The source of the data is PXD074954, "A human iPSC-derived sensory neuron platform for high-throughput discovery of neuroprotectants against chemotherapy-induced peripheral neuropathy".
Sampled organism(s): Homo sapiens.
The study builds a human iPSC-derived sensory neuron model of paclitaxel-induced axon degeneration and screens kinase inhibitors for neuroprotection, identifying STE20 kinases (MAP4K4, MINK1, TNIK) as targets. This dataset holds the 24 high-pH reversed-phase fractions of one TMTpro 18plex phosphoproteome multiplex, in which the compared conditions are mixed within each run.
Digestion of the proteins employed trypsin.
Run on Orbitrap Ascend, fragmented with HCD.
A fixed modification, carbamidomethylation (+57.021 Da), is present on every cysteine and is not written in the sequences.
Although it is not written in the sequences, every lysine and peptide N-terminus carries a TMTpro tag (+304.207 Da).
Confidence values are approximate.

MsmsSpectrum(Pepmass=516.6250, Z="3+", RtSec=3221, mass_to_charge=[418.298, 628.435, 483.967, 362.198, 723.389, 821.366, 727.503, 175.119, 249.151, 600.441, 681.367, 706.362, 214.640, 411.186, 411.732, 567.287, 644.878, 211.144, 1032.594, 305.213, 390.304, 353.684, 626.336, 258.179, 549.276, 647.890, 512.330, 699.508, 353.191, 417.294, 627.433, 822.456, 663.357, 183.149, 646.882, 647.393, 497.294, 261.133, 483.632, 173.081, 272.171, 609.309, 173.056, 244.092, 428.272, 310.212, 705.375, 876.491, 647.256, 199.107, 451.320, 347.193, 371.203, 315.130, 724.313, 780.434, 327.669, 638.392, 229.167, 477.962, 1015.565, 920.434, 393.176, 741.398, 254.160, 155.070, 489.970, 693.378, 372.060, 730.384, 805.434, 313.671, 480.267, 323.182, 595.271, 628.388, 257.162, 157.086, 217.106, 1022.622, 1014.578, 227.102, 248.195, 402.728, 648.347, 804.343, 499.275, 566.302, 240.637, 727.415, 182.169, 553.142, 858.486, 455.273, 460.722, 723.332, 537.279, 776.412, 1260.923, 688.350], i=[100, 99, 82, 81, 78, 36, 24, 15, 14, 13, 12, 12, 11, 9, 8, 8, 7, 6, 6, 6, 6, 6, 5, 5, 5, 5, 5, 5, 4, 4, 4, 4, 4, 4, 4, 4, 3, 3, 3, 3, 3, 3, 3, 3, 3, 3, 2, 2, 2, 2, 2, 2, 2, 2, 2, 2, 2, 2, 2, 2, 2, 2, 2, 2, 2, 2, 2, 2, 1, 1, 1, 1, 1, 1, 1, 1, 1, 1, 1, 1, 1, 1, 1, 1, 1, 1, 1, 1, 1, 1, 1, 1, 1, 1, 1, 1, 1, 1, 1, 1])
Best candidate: LPLVPES(ph)PRR (prob. 0.99)
Formula: C60[13C]7H116N17[15N]2O20P
Theoretical neutral mass: 1546.8557 Da
Mass error: -1.6 ppm
Protein match: Zinc finger C3HC-type protein 1 (ZC3HC1, Q86WB0)
Protein positions: 315-324
Taxon: Homo sapiens
Observed mass: 1546.853 Da
Order not shown by the fragments: P2-L3, P8-R9
Explained peaks:
175.119	y1+
183.149	PL-CO internal
199.107	PE-CO internal
211.144	PL internal
214.640	y3++
227.102	PE internal
249.151	y4-H3PO4++
254.160	PR internal
305.213	whole tag
310.212	PLV internal
313.671	y5-H3PO4++
362.198	y6-H3PO4++
390.304	a1+
411.186	y6++
411.732	y7-H3PO4++
418.298	b1+
428.272	y3+
460.722	y7++
483.967	parent-H3PO4+++
497.294	y4-H3PO4+
595.271	y4+
600.441	a3+
626.336	y5-H3PO4+
628.435	b3+
638.392	b9-H3PO4++
647.256	PES(ph)PR internal
699.508	a4+
723.389	y6-H3PO4+
724.313	y5+
727.503	b4+
804.343	y6-NH3+
821.366	y6+
822.456	y7-H3PO4+
920.434	y7+
1022.622	b7-H3PO4+
1032.594	y9-H3PO4+